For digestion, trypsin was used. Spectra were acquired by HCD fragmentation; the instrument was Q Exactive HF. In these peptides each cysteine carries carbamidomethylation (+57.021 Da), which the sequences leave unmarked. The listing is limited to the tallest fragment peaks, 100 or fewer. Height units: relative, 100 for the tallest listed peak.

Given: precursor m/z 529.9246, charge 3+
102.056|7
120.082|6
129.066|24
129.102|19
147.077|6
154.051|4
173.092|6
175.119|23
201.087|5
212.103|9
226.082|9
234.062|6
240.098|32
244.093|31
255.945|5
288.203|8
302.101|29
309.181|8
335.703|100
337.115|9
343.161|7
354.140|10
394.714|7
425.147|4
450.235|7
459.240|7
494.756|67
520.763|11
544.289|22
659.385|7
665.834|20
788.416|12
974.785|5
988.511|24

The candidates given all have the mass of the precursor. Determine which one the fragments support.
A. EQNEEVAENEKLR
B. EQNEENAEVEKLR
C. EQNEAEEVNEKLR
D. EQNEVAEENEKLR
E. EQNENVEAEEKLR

Answer D: EQNEVAEENEKLR. Matched ions (b and y): 7 for A, 4 for B, 5 for C, 10 for D and 4 for E.

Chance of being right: 0.99
Ions assigned: 494.756 = y8++ | 240.098 = b2-H2O+ | 244.093 = int(NE) | 988.511 = y8+ | 175.119 = y1+ | 544.289 = y9++ | 665.834 = y11++ | 788.416 = y6+ | 354.140 = b3-H2O+ | 226.082 = int(NE-H2O) | 288.203 = y2+ | 459.240 = y7++ | 343.161 = int(NEV) | 102.056 = a1+ | 659.385 = y5+ | 450.235 = y7-H2O++ | 394.714 = y6++ | 173.092 = int(AE-CO) | 201.087 = int(AE)